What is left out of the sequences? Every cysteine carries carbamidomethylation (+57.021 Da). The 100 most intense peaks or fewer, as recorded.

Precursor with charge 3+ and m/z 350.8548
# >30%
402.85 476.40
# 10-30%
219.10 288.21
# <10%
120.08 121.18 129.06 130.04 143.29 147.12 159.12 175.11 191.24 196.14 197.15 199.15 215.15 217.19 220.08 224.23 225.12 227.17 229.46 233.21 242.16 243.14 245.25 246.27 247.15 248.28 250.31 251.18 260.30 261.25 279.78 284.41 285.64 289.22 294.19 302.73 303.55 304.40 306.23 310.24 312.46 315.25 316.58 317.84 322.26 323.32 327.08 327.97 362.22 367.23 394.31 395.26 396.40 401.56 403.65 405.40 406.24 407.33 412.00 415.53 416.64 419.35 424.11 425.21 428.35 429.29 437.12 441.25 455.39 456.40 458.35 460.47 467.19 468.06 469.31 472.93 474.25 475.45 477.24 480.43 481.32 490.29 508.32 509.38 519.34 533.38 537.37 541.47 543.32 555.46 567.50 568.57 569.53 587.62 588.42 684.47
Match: FVDGVSTVAR
Probability: 75%
Other candidates: -
Fragment annotation: 175.11 [y1] | 219.10 [a2] | 247.15 [b2] | 402.85 [y8(2+)]

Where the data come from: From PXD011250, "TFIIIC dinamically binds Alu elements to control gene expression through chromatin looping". Species of origin: Homo sapiens. The sample: extract: chromatin immunoprecipitation, on-bead tryptic digest. Digestion enzyme: trypsin. Fragmentation: CID; instrument: LTQ Orbitrap Velos. Fragment masses are of low resolution, good to about 0.5 m/z.